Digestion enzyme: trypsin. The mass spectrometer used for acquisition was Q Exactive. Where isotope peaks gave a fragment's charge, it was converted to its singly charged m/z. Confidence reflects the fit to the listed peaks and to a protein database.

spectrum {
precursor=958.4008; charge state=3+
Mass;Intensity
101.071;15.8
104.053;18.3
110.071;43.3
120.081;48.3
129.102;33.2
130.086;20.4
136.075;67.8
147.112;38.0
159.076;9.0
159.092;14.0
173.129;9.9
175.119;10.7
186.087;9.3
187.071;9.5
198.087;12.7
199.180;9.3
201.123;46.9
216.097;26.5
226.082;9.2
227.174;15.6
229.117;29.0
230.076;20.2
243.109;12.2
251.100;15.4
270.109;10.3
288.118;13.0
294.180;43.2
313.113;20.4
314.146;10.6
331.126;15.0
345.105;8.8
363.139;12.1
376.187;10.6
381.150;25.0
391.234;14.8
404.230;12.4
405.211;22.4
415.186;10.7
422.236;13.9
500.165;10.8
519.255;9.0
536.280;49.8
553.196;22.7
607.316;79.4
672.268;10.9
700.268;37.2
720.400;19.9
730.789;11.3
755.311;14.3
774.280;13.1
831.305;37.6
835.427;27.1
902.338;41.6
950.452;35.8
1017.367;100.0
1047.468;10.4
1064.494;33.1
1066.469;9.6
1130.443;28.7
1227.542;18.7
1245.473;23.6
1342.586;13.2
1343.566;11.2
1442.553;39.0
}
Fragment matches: 1017.367: b9, 607.316: y5, 136.075: imm Y, 536.280: y4, 120.081: imm F, 201.123: int DI-CO, 110.071: imm H, 294.180: y2, 902.338: b8, 1442.553: b13-H2O, 147.112: y1, 831.305: b7, 700.268: b6, 950.452: y8, 129.102: y1-H2O, 1064.494: y9, 229.117: int DI, 1130.443: b10, 835.427: y7, 216.097: a2, 381.150: b3, 1245.473: b11, 553.196: b5, 405.211: y3-NH3, 130.086: y1-NH3, 230.076: int DN, 720.400: y6, 104.053: imm M, 101.071: imm Q, 422.236: y3, 1342.586: y11, 288.118: int TAD, 243.109: int NQ, 363.139: b3-H2O, 730.789: b13 2+, 672.268: a6, 314.146: int ANQ, 1047.468: y9-NH3, 270.109: int TAD-H2O, 187.071: int AD, 186.087: int AN, 226.082: b2-H2O, 519.255: y4-NH3, 159.076: int AD-CO, 345.105: int NDD
Call: DQHGDFMADIDNTADYNDDIANQFK
Assignment confidence: confident, 99%
Alternatives: n/a
PTMs: none
Monoisotopic mass: 2872.1882 Da
Explained intensity: 83%
Order not fixed by the main ion series: D1-H3, G4-D5, N12-T13, D15-Y16